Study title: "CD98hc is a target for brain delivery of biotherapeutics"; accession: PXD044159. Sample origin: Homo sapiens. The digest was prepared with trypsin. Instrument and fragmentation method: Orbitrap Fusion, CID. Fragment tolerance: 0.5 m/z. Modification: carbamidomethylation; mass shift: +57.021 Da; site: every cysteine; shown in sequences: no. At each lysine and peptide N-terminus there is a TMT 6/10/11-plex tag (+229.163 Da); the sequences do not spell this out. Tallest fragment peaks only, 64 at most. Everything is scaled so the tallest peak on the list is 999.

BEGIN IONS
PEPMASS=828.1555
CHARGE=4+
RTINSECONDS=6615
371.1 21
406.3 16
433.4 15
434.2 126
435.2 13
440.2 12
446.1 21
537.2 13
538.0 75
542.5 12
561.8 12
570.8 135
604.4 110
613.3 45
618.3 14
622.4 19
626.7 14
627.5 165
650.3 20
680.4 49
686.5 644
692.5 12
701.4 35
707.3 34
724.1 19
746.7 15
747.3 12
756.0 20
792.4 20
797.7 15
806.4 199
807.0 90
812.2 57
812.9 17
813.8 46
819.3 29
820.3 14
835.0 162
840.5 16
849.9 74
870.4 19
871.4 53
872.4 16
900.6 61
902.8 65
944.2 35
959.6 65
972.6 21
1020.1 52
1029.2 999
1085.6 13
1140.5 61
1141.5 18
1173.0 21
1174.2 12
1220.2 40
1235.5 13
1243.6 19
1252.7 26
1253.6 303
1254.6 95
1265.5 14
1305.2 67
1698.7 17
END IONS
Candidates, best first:
  GFP(+15.99)GPP(+15.99)GPDGLP(+15.99)GSMGPP(+15.99)GTP(+15.99)SVDHGFLVTR (30%)
Precursor neutral mass: 3308.593 Da
Annotation: y15++ at 806.4 | y15+++ at 538.0 | y16++ at 835.0 | y17++ at 900.6 | y18++ at 944.2 | y19++ at 972.6 | y20++ at 1029.2 | y20+++ at 686.5 | y24++ at 1220.2 | y24+++ at 813.8 | y26++ at 1305.2 | y27+++ at 902.8 | y29+++ at 959.6 | b2 at 434.2 | b4 at 604.4 | b5 at 701.4 | b7 at 871.4 | b10 at 1140.5 | b10++ at 570.8 | b11 at 1253.6 | b11++ at 627.5 | b14++ at 756.0 | b16++ at 849.9 | y20-H2O++ at 1020.1 | b2 isotope at 435.2 | b7 isotope at 872.4 | b10 isotope at 1141.5 | b11 isotope at 1254.6